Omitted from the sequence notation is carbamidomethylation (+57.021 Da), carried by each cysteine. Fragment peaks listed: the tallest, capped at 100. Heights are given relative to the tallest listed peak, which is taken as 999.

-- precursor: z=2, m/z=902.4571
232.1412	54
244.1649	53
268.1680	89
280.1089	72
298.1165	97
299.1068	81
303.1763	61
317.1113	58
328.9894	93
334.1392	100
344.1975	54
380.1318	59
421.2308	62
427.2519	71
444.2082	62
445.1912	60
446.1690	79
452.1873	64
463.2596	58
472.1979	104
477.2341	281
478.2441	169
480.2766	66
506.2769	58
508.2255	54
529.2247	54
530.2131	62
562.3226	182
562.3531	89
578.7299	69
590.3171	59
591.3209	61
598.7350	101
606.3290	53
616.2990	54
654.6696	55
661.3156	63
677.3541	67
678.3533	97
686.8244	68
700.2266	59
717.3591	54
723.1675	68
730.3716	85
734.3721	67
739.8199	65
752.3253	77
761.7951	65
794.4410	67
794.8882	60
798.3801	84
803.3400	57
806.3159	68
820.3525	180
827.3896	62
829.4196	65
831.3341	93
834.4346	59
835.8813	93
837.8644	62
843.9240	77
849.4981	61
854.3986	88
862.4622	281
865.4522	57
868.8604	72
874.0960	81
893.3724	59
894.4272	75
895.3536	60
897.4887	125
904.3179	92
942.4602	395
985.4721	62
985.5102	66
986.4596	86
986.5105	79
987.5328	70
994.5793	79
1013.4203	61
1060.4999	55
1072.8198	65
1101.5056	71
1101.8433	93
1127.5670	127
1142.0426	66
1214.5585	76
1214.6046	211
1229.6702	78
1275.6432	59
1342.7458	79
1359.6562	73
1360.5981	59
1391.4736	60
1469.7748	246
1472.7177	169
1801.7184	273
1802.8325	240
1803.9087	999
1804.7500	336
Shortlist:
1) VVYDISGKPPATIEWE (prob. 90%)
PTMs: none | Formula: C84H126N18O26 | Calculated monoisotopic mass: 1802.9091 Da | Error: -5.2 ppm | Explained intensity: 30% | Cleavages seen: 6 of 15 | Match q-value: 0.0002 | From protein: GMP synthase [glutamine-hydrolyzing] (guaA, P64295) | Protein positions: 510-525 | Organism: Escherichia coli | Precursor neutral mass: 1802.900 Da | Order not shown by the fragments: V1-D4, P9-E14, W15-E16
Fragment assignments:
y2+ +WE: 334.1392
y8+: 942.4602
y10+ +GK: 1127.5670
y11+ +S: 1214.6046
b4+: 477.2341
b5+ +I: 590.3171
b6+ +S: 677.3541
b7+ +G: 734.3721
b8+ +K: 862.4622
y7-H2O+: 827.3896
y14-NH3++: 794.8882
y15-H2O++: 843.9240
b3-H2O+: 344.1975
a5+: 562.3226
precursor+: 1803.9087

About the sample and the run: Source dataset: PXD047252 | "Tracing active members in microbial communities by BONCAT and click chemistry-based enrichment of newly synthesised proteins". Species in the dataset: Saccharomyces cerevisiae and Escherichia coli str. K-12 substr. W3110. The study develops a workflow to enrich newly synthesised proteins labelled by BONCAT (azidohomoalanine) using click chemistry and streptavidin affinity capture for metaproteomics. It was tested on a mixture of AHA-labelled E. coli shifted from glucose to lactose and unlabelled yeast. It was then applied to a laboratory biogas reactor community shifted from glucose to ethanol. Experimental condition: extract: newly synthesised protein eluate (amino acid-blocked streptavidin beads). Protein cleavage by trypsin. Mass spectrometer used: Bruker Daltonics timsTOF series.